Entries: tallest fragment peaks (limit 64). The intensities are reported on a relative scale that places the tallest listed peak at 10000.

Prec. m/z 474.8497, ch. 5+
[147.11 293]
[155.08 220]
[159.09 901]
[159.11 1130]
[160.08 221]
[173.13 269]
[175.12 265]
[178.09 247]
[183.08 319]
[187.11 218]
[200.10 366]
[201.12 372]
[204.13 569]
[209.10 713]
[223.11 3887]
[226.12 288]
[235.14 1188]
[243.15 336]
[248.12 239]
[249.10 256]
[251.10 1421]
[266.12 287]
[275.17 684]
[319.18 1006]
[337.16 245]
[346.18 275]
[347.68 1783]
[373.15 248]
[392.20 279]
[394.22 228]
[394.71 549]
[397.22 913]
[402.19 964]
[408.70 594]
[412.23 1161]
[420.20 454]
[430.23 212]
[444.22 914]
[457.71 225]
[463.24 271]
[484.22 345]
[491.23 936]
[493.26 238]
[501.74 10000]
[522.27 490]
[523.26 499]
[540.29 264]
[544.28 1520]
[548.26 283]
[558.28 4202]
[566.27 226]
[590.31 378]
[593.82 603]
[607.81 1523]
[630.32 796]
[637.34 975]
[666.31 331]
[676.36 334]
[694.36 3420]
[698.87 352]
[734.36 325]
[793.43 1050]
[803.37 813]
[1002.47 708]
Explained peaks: 147.11 = y1 +K | 204.13 = y2 +G | 275.17 = y3 +A | 412.23 = y4 +H | 540.29 = y5 +Q | 637.34 = y6 +P | 319.18 = y6++ | 694.36 = y7 +G | 347.68 = y7++ | 793.43 = y8 +V | 397.22 = y8++ | 522.27 = y10++ +SY | 200.10 = b2 +AQ | 337.16 = b3 +H | 493.26 = b4 +R | 630.32 = b5 +H | 408.70 = b6++ +W | 444.22 = b7++ +A | 1002.47 = b8 +D | 501.74 = b8++ | 558.28 = b9++ +L | 607.81 = b10++ +V | 187.11 = y2-NH3 | 394.22 = y4-H2O | 523.26 = y5-NH3 | 183.08 = b2-NH3 | 698.87 = b12-H2O++ | 155.08 = int GP | 173.13 = int LS-CO | 201.12 = int LS | 209.10 = int HA | 223.11 = int SY-CO | 226.12 = int PQ | 251.10 = int SY | 266.12 = int QH | 373.15 = int WAD | 420.20 = int GPQH | 491.23 = int PQHAG | 159.09 = W immonium
Putative IDs:
1. AQHRHWADLVLSYVGPQHAGK (99%)
PTMs: none | Elemental formula: C107H160N34O28 | Monoisotopic mass: 2369.2141 Da | Share of listed intensity explained: 79% | Protein's organism: Equus caballus

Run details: The sample under study is from Equus caballus. Proteolytic enzyme: trypsin. Note that fragmentation was by HCD.